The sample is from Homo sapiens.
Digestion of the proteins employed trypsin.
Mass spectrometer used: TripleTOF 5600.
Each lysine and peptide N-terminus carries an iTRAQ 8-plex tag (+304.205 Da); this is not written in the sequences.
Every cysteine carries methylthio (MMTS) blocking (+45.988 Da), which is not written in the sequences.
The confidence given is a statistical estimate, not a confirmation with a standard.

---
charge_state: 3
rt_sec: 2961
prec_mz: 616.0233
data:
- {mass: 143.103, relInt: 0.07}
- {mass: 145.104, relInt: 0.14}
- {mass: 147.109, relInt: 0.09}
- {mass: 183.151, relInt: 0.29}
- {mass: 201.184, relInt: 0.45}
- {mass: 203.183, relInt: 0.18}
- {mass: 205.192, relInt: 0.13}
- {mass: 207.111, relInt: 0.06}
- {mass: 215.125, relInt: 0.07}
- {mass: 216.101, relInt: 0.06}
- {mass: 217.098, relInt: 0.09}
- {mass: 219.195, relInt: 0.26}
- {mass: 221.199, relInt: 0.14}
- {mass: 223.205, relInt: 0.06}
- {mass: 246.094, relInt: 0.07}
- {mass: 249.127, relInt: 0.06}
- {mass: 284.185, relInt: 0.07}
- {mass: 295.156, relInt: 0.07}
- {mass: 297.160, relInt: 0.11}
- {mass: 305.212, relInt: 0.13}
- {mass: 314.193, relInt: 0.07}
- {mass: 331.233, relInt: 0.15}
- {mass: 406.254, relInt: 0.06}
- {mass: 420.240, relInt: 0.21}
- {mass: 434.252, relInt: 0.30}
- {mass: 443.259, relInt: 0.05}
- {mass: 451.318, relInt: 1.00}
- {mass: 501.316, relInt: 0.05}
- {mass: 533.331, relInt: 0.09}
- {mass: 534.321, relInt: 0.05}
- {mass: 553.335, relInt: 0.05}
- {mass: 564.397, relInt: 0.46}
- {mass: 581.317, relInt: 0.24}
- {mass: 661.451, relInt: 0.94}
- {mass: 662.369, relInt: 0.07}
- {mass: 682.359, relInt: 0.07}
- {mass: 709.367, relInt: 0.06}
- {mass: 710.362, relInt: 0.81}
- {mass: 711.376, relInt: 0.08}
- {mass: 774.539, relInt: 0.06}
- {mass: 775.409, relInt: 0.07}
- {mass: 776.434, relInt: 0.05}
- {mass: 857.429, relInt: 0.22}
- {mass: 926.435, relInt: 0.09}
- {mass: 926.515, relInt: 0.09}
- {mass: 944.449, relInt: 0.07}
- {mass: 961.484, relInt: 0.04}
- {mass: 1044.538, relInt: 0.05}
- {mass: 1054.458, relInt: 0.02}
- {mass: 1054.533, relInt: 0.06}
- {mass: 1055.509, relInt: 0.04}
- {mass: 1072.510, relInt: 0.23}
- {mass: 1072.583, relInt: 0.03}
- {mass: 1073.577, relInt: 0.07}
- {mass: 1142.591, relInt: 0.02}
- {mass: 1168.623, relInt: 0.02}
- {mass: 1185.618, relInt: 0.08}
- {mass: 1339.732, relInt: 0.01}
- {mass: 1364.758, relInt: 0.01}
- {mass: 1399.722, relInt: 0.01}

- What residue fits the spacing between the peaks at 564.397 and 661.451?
  The difference is 97.054, which corresponds to proline (P), residue mass 97.053.

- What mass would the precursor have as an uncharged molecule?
  Neutral mass: 1845.048 Da; formula: (m/z − 1.00728) × 3.

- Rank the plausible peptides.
  EFEFSQLPLK, 99%

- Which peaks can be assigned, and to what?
  451.318 (y1); 661.451 (y3); 710.362 (b3); 564.397 (y2); 434.252 (b1); 581.317 (b2); 1072.510 (b6); 857.429 (b4); 331.233 (y3²⁺); 305.212 (cleaved tag); 926.435 (b5-H2O); 1185.618 (b7); 682.359 (a3); 944.449 (b5); 774.539 (y4); 1054.533 (b6-H2O); 406.254 (a1); 553.335 (a2); 1055.509 (b6-NH3)

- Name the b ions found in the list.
  b1, b2, b3, b4, b5, b6 and b7.